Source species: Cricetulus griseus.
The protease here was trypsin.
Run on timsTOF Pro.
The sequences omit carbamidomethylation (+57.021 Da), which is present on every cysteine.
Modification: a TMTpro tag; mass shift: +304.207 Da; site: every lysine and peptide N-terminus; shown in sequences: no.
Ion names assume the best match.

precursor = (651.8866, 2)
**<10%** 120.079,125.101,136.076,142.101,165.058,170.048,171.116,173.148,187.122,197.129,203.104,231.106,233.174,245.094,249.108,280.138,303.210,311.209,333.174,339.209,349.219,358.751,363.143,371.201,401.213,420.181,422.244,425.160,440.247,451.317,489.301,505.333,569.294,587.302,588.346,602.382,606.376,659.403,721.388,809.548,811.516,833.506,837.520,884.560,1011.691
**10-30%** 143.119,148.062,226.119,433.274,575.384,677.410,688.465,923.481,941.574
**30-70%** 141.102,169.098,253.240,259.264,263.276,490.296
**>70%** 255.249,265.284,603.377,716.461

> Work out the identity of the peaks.
148.062 y1 +E | 249.108 y2 +T | 587.302 y6 | 433.274 b1 +Q | 490.296 b2 +G | 603.377 b3 +I | 716.461 b4 +I | 884.560 b6 +PA | 941.574 b7 +G | 569.294 y6-H2O | 575.384 a3 | 688.465 a4 | 226.119 internal PAG | 440.247 internal PAGLT

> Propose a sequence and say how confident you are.
1. QGIIPAGLTE	0.90

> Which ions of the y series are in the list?
y1, y2 and y6.